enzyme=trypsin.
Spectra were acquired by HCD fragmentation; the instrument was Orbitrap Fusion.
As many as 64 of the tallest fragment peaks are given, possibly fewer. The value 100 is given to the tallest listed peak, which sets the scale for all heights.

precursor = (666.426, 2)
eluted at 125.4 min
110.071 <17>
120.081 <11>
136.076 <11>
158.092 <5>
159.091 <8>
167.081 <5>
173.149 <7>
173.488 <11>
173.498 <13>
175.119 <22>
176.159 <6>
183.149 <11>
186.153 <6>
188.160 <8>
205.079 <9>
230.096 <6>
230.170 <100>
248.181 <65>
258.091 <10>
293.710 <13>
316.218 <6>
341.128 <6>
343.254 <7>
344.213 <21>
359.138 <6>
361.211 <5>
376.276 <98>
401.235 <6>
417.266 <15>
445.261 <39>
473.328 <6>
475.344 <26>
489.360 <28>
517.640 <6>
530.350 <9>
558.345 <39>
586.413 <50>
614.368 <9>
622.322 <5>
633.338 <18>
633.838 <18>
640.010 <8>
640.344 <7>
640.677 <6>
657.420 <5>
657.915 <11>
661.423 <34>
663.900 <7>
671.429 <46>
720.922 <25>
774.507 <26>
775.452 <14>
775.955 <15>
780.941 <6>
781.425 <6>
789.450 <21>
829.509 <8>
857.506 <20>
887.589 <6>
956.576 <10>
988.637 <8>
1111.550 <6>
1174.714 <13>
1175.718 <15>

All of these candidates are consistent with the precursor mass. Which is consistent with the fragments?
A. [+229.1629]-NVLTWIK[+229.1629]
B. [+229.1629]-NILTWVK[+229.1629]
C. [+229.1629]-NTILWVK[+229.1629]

The answer is C.

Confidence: very high, 99%
Fragment assignments: 376.276 [y1]; 475.344 [y2]; 661.423 [y3]; 774.507 [y4]; 887.589 [y5]; 988.637 [y6]; 344.213 [b1]; 445.261 [b2]; 558.345 [b3]; 671.429 [b4]; 857.506 [b5]; 956.576 [b6]; 316.218 [a1]; 417.266 [a2]; 530.350 [a3]; 829.509 [a5]; 657.420 [precursor-H2O++]; 657.915 [precursor-NH3++]; 159.091 [imm. W]; 230.170 [intact tag]